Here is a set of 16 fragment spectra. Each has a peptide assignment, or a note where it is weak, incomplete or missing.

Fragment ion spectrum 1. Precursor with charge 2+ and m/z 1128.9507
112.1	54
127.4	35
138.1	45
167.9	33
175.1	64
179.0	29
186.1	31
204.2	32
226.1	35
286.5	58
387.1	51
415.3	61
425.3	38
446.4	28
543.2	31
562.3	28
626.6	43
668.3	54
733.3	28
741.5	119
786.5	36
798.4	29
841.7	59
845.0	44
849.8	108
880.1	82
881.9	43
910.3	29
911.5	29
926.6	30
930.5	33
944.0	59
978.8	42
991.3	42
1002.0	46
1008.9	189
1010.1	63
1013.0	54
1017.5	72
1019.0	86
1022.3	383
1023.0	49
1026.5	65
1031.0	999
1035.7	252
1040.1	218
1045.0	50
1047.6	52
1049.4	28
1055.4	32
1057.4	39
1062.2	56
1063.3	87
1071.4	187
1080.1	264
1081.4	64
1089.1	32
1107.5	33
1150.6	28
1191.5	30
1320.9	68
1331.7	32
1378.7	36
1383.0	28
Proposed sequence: REEQT(ph)DTS(ph)DGESVTHHIR
Conf.: 0.80
Alternatives: REEQT(ph)DT(ph)SDGESVTHHIR, 0.15
The peaks do not settle the modification site.
Peaks accounted for (best match):
ion	m/z
precursor-H3PO4++	1080.1
y9	1035.7
b6-H3PO4	741.5
y7	849.8
y12-H3PO4	1320.9
y1	175.1
b3	415.3
b2	286.5
b5-H3PO4	626.6
y8	978.8
y3	425.3
b8	1107.5
y10	1150.6

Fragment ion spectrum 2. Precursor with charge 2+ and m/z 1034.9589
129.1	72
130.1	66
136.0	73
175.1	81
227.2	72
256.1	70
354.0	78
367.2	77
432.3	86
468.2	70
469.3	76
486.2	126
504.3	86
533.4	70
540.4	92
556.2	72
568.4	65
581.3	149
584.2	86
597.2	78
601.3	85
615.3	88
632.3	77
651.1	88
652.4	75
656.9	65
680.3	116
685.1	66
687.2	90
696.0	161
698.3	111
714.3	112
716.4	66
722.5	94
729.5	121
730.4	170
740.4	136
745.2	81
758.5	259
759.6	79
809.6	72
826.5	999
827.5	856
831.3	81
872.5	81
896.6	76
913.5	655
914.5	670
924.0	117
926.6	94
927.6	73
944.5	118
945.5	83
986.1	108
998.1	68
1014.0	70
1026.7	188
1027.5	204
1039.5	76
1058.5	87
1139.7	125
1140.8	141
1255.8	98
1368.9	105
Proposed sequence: IS(ph)EGNSYLLSENLS(ph)RAR
Conf.: 0.80
Alternatives: IS(ph)EGNSYLLS(ph)ENLSRAR, 0.15
The peaks do not settle the modification site.
Peaks accounted for (best match):
ion	m/z
y8-H3PO4	914.5
y9-H3PO4	1027.5
y12-H3PO4++	696.0
b5	581.3
y10-H3PO4	1140.8
b8	944.5
y6-H3PO4	698.3
precursor-H3PO4++	986.1
b6-NH3	651.1
y5-H3PO4	584.2
b8 M+1	945.5
y12++	745.2
b7	831.3
y1	175.1
b9-H2O	1039.5
y11-H3PO4++	652.4
imm(Y)	136.0

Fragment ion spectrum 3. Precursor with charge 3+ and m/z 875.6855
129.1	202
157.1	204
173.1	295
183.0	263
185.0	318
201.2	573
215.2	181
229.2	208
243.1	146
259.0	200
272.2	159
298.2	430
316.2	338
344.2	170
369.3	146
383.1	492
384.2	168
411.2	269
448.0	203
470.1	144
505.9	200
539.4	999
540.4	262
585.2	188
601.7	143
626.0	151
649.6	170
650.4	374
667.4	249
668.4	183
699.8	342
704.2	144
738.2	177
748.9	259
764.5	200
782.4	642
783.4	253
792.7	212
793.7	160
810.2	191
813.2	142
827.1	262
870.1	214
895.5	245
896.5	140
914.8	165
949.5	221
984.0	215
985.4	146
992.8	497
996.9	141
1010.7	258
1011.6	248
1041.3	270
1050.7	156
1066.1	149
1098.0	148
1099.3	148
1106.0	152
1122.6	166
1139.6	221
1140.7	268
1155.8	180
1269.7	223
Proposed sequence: EADIDSSDES(ph)DIEEDIDQPSAHK
Conf.: 0.45
Alternatives: EADIDSS(ph)DESDIEEDIDQPSAHK, 0.30; EADIDS(ph)SDESDIEEDIDQPSAHK, 0.25
The peaks do not settle the modification site.
Peaks accounted for (best match):
ion	m/z
y5	539.4
y7	782.4
b2	201.2
y18-H3PO4++	992.8
b3-H2O	298.2
y6-NH3	650.4
b3	316.2
a2	173.1
y18++	1041.3
b4-H2O	411.2
y5 M+1	540.4
y13++	748.9
y9	1010.7
y7 M+1	783.4
y6	667.4
y8	895.5
y10	1139.6
precursor-H2O+++	870.1
y9++	505.9
y20++	1155.8
y10-NH3 or b21-H3PO4++	1122.6
y11-H2O++	626.0
y19++	1099.3
y8 M+1	896.5

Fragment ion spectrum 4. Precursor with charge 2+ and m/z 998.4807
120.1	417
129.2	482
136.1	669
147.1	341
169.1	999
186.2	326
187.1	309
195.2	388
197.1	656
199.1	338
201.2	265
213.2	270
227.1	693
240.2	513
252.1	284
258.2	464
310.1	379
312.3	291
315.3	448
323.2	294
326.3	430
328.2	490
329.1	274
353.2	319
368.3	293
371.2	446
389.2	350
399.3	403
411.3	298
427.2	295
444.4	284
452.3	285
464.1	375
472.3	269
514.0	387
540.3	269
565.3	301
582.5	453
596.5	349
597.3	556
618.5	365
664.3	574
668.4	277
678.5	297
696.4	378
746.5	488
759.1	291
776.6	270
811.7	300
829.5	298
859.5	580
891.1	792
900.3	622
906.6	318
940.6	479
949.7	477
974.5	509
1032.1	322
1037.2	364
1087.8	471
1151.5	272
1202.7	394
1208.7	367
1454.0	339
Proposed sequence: VPETS(ph)SLDLDIQTQLEK
Conf.: 0.60
Alternatives: VPETSS(ph)LDLDIQTQLEK, 0.35
The peaks do not settle the modification site.
Peaks accounted for (best match):
ion	m/z
a2	169.1
b2	197.1
y16-H3PO4++ or y15++	900.3
y7	859.5
y8	974.5
y6	746.5
y1-H2O	129.2
precursor-H3PO4++	949.7
y9	1087.8
b3	326.3
y10	1202.7
b7-H3PO4	696.4
y5	618.5
y3	389.2
y1	147.1
b4	427.2
y13-H2O++ or b7-H2O	776.6

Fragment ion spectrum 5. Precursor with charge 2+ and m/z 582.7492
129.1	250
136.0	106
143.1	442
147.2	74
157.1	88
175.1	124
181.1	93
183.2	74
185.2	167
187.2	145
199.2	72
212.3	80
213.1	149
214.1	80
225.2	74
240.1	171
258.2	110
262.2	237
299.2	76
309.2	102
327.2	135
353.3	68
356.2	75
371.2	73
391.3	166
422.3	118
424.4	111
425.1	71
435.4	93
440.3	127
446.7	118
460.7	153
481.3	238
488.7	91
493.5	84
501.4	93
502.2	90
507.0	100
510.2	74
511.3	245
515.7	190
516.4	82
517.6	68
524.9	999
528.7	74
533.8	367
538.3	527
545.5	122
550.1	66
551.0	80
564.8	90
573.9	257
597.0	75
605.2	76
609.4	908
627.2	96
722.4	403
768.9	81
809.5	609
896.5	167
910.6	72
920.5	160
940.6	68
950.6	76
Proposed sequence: SS(ph)TSLAFESR
Conf.: 0.50
Alternatives: S(ph)STSLAFESR, 0.50
The peaks do not settle the modification site.
Peaks accounted for (best match):
ion	m/z
y5	609.4
y7	809.5
y4	538.3
y6	722.4
precursor-H3PO4++	533.8
precursor-H2O++	573.9
y2	262.2
y3	391.3
y1	175.1
b3-H3PO4	258.2
b6	627.2
b2-H3PO4	157.1
b3	356.2
y8	910.6

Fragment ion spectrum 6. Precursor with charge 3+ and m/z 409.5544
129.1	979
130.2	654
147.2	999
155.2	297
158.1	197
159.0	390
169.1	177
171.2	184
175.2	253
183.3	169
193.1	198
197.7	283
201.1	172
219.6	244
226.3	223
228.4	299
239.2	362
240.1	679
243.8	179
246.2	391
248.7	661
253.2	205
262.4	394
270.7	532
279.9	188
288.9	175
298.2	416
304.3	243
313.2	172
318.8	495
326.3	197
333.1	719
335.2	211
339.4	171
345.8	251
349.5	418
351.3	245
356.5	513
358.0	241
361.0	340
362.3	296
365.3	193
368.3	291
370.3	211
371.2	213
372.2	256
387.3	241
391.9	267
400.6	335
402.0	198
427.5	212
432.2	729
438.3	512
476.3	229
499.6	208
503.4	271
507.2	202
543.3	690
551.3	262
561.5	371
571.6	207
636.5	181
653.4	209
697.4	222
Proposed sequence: KRTS(ph)IEVSVK
Conf.: 0.75
Alternatives: KRT(ph)SIEVSVK, 0.25
The peaks do not settle the modification site.
Peaks accounted for (best match):
ion	m/z
y1	147.2
y1-H2O	129.1
y4	432.2
y3	333.1
b6-H3PO4++	349.5
y2	246.2
y5	561.5
b3-H2O	368.3
b6-H3PO4	697.4

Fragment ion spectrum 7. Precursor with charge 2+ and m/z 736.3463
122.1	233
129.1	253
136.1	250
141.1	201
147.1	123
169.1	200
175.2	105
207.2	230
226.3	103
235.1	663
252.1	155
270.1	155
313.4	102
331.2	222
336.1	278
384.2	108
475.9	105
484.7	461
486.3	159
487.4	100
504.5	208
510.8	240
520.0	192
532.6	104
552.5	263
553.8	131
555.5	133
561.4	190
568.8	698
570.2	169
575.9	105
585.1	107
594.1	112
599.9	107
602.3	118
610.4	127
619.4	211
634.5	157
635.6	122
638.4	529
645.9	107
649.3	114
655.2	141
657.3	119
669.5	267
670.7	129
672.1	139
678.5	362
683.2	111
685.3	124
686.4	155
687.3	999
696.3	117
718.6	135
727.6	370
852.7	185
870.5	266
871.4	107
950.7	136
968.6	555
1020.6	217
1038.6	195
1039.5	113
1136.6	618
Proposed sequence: YATPAPSAKS(ph)SPSK
Conf.: 0.55
Alternatives: YATPAPSAKSS(ph)PSK, 0.40
The peaks do not settle the modification site.
Peaks accounted for (best match):
ion	m/z
precursor-H3PO4++	687.3
y11++	568.8
b2	235.1
y11	1136.6
y9	968.6
y9++	484.7
precursor-H2O++	727.6
b3	336.1
y9-H3PO4 or b9-NH3	870.5
y1-H2O	129.1
a2	207.2
y3	331.2
y12++	619.4
b5	504.5
y11-H3PO4	1038.6
b5-H2O	486.3
y7-H3PO4	686.4
y1	147.1
y6-NH3	696.3
y5	585.1

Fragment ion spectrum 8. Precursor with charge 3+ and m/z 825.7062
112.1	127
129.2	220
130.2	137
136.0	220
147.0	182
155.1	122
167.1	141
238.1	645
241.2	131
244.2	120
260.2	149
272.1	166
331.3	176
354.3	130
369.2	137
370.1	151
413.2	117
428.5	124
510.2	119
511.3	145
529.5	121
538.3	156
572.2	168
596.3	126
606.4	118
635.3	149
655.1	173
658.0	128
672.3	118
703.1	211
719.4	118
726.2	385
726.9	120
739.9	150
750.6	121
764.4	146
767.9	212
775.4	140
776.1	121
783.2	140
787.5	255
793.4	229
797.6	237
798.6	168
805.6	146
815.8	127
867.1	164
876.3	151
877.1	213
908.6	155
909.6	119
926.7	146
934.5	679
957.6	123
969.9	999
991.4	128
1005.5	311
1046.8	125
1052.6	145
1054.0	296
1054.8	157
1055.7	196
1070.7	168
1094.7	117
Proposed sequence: SDS(ph)PAADSDASSLHEQPQQIAIK
Conf.: 0.80
Alternatives: S(ph)DSPAADSDASSLHEQPQQIAIK, 0.20
The peaks do not settle the modification site.
Peaks accounted for (best match):
ion	m/z
y18++	969.9
y7	797.6
y1-H2O	129.2
y1	147.0
y3	331.3
b3-H3PO4	272.1
b5	538.3
y8-NH3	908.6
b3	370.1
y13++	739.9
y2	260.2
b6-H3PO4	511.3
b4-H3PO4	369.2
b15-H3PO4++	726.9

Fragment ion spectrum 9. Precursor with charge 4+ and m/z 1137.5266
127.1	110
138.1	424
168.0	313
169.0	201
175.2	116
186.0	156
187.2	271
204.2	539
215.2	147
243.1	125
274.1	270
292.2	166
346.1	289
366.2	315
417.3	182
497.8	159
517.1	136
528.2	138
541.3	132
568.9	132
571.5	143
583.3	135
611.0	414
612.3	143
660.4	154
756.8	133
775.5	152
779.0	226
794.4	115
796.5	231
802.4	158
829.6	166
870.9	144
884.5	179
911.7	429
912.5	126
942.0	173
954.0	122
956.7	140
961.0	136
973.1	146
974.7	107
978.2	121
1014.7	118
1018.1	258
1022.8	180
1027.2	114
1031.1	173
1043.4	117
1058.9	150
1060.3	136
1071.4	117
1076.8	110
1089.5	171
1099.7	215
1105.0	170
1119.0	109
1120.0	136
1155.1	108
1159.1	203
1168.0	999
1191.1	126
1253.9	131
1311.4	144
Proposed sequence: no reliable match

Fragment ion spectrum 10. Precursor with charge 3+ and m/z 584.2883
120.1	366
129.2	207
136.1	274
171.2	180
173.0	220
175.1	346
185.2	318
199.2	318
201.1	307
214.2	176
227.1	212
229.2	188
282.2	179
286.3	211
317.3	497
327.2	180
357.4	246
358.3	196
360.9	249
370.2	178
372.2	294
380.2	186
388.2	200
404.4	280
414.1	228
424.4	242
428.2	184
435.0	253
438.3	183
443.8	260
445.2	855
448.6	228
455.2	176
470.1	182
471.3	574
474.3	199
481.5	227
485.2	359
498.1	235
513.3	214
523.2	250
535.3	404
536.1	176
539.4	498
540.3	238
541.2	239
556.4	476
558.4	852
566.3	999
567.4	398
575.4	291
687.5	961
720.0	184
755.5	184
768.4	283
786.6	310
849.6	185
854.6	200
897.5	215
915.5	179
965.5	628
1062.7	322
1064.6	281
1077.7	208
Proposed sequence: VTS(ph)AHLFEVELQAAR
Conf.: 0.90
Alternatives: VT(ph)SAHLFEVELQAAR, 0.05
The peaks do not settle the modification site.
Formula: C74H120N21O26P
Stretches of unproven order: V1-T2, S3-L6
Peaks accounted for (best match):
ion	m/z
y6	687.5
y4	445.2
y5	558.4
b8	965.5
y3	317.3
imm(F)	120.1
y1	175.1
y9	1062.7
y7	786.6
b2	201.1
b9	1064.6
y8-H2O	897.5
b8-H2O++	474.3
y2-NH3	229.2
y8	915.5

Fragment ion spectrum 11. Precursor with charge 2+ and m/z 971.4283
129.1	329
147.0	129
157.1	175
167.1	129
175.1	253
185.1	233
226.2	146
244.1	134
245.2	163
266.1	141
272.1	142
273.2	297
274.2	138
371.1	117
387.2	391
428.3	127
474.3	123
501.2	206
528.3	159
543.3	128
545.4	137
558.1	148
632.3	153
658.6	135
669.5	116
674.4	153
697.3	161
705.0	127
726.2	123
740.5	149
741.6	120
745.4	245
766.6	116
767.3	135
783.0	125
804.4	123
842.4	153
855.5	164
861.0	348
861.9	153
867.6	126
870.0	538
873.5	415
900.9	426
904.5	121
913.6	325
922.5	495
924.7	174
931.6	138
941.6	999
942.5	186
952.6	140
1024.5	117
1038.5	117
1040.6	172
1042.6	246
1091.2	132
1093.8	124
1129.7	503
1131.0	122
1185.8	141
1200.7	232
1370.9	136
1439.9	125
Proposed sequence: SPSDSS(ph)TASTPVAEQIER
Conf.: 0.65
Alternatives: SPSDSST(ph)ASTPVAEQIER, 0.20; SPSDS(ph)STASTPVAEQIER, 0.10
The peaks do not settle the modification site.
Peaks accounted for (best match):
ion	m/z
y8	941.6
y10	1129.7
precursor-H3PO4++	922.5
b4	387.2
y1	175.1
y9	1042.6
y6	745.4
b2	185.1
y11	1200.7
y8 M+1	942.5
a2 or y1-H2O	157.1
y4-NH3	528.3
y5	674.4
b3	272.1
y4	545.4
a3	244.1
b2-H2O	167.1
b6-H3PO4	543.3
b5	474.3

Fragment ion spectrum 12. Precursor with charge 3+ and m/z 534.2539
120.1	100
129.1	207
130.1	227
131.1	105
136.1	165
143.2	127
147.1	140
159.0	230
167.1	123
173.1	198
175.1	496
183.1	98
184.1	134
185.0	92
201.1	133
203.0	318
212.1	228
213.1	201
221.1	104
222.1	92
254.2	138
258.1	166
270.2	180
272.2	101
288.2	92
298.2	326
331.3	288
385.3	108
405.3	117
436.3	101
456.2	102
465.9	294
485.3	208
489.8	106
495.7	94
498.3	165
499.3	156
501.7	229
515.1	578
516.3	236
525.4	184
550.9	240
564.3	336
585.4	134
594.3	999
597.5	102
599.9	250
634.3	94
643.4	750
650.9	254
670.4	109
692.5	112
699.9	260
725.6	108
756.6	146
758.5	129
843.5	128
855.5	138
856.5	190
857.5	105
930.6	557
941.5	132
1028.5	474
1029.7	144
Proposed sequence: DSISAVSSEKVS(ph)PSK
Conf.: 0.95
Formula: C63H110N17O29P
Stretches of unproven order: D1-S2, S8-E9, P13-S14
Peaks accounted for:
ion	m/z
y12-H3PO4++	594.3
y12++	643.4
y9++	515.1
y9-H3PO4	930.6
a2	175.1
y9	1028.5
y10++	564.3
b3-H2O	298.2
b2	203.0
y9-H3PO4++	465.9
y3	331.3
y13++	699.9
y13-H3PO4++	650.9
y11++	599.9
y11-H3PO4++	550.9
precursor-H3PO4+++	501.7
y1-H2O	129.1
y4	498.3
y9 M+1	1029.7
y1	147.1
y8	941.5
y8-H3PO4	843.5
b4-H2O	385.3
y6	725.6
b5-H2O	456.2
y5	597.5
a3	288.2

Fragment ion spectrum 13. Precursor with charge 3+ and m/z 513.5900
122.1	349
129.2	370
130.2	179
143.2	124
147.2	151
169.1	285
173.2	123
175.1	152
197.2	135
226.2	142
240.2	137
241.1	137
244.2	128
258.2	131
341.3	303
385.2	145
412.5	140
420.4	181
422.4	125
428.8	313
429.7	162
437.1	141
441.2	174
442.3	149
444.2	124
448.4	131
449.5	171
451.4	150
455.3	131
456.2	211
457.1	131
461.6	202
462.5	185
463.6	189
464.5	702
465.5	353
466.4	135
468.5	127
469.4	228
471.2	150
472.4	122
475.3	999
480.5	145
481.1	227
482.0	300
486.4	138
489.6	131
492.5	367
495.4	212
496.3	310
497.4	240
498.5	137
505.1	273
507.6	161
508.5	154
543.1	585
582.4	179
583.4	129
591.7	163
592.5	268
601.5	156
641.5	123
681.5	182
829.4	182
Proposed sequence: no peptide assigned

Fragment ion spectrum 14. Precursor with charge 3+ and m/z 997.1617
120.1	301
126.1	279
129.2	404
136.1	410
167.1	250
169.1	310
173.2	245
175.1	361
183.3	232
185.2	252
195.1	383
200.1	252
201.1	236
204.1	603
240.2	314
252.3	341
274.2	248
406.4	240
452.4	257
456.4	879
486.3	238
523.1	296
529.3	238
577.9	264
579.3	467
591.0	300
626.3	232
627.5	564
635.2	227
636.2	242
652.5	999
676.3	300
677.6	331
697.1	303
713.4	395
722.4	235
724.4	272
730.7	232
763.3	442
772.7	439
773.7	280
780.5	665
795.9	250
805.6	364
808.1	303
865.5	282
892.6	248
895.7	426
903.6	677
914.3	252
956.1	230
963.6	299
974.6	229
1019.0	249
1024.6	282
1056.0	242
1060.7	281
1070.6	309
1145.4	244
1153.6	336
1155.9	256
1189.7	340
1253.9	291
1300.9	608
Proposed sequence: no reliable match

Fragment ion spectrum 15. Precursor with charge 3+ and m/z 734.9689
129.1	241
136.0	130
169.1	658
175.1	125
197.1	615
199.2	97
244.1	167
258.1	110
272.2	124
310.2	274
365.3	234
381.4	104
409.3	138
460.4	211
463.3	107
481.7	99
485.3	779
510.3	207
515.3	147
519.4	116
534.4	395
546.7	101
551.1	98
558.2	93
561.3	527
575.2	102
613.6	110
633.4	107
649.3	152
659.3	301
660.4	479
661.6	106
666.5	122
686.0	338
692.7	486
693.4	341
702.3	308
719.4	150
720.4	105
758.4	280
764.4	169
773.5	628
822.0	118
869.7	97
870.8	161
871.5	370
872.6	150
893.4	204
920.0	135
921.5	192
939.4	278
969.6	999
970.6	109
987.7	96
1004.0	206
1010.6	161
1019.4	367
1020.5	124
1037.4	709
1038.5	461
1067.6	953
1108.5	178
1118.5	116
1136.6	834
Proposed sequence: HT(ph)GSGEDESGVPVLVTSES(ph)R
Conf.: 0.45
Alternatives: HTGS(ph)GEDESGVPVLVTSES(ph)R, 0.30; HT(ph)GSGEDESGVPVLVTS(ph)ESR, 0.10; HTGS(ph)GEDESGVPVLVTS(ph)ESR, 0.05
The peaks do not settle the modification site.
Peaks accounted for (best match):
ion	m/z
y9-H3PO4	969.6
y9	1067.6
b11	1136.6
y9-H3PO4++	485.3
b10	1037.4
y5-H3PO4	561.3
y6-H3PO4	660.4
b10 M+1	1038.5
y9++	534.4
y7	871.5
b10-H2O	1019.4
precursor-H3PO4+++	702.3
y5	659.3
y6	758.4
b10-H3PO4	939.4
b4-H3PO4	365.3
y4-H3PO4	460.4
b10-H2O++	510.3
b8	893.4
b7	764.4
y2-H3PO4	244.1
b6	649.3
y1	175.1
b10-H2O M+1	1020.5
y16-H3PO4++	822.0
b10++	519.4
b11-H2O	1118.5
y8	970.6
b4	463.3
y6-H3PO4 M+1	661.6
y4	558.2

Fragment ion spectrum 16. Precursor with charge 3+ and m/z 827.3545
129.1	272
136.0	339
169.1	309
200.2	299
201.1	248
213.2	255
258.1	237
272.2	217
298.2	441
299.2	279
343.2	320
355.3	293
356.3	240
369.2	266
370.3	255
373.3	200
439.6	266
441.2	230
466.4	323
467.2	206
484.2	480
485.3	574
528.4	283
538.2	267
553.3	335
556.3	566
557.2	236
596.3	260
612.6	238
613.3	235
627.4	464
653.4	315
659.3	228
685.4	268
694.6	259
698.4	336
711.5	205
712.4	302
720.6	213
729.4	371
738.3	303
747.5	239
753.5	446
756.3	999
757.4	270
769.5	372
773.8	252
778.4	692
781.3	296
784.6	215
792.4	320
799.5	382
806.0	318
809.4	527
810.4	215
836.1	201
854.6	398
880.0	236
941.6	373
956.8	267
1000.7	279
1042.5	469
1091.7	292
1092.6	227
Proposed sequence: QGSPDQVS(ph)PVSEM(ox)TSTSLYQDK
Conf.: 0.75
Alternatives: QGSPDQVSPVS(ph)EM(ox)TSTSLYQDK, 0.10
The peaks do not settle the modification site.
Peaks accounted for (best match):
ion	m/z
b5	485.3
y9	1042.5
y6	753.5
y7	854.6
y8	941.6
imm(Y)	136.0
y4	553.3
b7	712.4
b8-H3PO4	781.3
y1-H2O	129.1
b6-NH3	596.3
b6	613.3
y15-H3PO4++	836.1
y3-NH3	373.3

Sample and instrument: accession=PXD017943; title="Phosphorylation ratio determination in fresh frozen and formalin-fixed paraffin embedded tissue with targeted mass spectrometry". The material is from Homo sapiens. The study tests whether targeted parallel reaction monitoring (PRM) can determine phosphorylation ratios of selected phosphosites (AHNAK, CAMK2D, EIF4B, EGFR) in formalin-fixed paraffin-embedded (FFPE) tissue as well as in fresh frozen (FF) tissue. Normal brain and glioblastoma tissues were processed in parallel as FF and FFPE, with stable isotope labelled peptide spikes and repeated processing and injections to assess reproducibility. Tissue sections lysed in Rapigest (FFPE after xylene/ethanol deparaffinisation, 90°C), reduced, alkylated, trypsin digested, spiked with SIL peptides, C18 desalted and Fe-NTA enriched on AssayMAP Bravo; PRM on Orbitrap Fusion Lumos. These spectra were measured on Orbitrap Fusion Lumos. Fragments were measured at unit resolution, so match them within 0.5 m/z.